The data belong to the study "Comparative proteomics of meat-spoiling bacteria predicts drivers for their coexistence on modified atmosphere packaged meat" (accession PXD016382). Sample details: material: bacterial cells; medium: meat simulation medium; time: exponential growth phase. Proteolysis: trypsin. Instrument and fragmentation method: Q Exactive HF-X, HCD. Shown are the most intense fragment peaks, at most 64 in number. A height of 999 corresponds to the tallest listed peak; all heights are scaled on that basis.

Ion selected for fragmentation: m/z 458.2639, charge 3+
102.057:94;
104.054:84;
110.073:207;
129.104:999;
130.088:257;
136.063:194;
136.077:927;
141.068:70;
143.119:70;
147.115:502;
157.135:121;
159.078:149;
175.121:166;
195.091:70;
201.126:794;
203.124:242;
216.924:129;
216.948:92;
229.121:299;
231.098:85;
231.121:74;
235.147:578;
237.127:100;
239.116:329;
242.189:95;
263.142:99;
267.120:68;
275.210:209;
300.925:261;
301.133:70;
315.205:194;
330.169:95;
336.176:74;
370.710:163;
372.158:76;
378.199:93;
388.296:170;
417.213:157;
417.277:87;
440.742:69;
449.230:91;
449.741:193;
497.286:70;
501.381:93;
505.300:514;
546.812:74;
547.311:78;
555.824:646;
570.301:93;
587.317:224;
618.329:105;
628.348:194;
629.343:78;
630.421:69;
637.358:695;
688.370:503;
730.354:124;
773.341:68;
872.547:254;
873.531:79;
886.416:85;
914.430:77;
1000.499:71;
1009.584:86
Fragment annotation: 102.057 (immonium E); 110.073 (immonium H); 129.104 (y1-H2O); 130.088 (y1-NH3); 136.077 (immonium Y); 147.115 (y1); 235.147 (a2); 239.116 (int(TH)); 242.189 (int(LK)); 263.142 (b2); 275.210 (y2); 372.158 (int(NQE)); 388.296 (y3); 501.381 (y4); 505.300 (y8^2); 547.311 (y9-NH3^2); 555.824 (y9^2); 628.348 (y10-H2O^2); 630.421 (y5); 637.358 (y10^2); 1009.584 (y8)
Match: VYTHNQEILKK
Probability: 99%
Modifications: none | Formula: C62H101N17O18 | Precursor error: +13.7 ppm | Intensity explained: 52% | Bond coverage: 8 of 10 | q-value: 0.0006 | Measured neutral mass: 1371.770 Da | Residues the ladder does not order: H4-Q6